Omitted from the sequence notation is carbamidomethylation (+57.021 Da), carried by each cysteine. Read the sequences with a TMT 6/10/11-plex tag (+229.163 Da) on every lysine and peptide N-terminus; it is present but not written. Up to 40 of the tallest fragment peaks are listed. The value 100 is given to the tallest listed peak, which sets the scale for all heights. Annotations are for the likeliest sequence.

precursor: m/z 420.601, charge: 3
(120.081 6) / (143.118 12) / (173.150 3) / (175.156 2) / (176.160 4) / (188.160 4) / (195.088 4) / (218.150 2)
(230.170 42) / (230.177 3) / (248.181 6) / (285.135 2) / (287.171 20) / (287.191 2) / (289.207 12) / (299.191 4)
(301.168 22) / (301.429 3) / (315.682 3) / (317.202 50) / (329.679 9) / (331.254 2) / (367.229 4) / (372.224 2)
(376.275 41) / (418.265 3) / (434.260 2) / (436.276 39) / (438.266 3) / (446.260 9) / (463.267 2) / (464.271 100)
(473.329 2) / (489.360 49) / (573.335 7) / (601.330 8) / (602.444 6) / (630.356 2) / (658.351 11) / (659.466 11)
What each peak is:
m/z 120.081: immonium F
m/z 195.088: int(HG)
m/z 230.170: tag ion
m/z 285.135: int(FH)
m/z 289.207: a1
m/z 301.168: b3²⁺
m/z 317.202: b1
m/z 329.679: b4²⁺
m/z 376.275: y1
m/z 436.276: a2
m/z 446.260: b2-H2O
m/z 464.271: b2
m/z 489.360: y2
m/z 573.335: a3
m/z 601.330: b3
m/z 602.444: y3
m/z 630.356: a4
m/z 658.351: b4
m/z 659.466: y4
Best match: SFHGILK (confidence 0.99)
Modifications: only the fixed ones
Theoretical neutral mass: 1258.7803 Da
Explained intensity: 83%
Cleavages seen: 6 of 6
Protein match: PH and SEC7 domain-containing protein 1 (Psd, Q5DTT2)
Species: Mus musculus
Stretches of unproven order: none

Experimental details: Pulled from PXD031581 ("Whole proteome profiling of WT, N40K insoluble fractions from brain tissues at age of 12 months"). The biological material was derived from Mus musculus. The sample: run type: fraction series; material: hippocampus; time: 12 months of age; extract: RIPA-insoluble fraction (8 M urea, 2% SDS); tmt mix: wild type and N40K transgenic; fraction: 33. Proteins were cut into peptides with trypsin. Peptides were fragmented with HCD and the spectra were recorded on Q Exactive HF.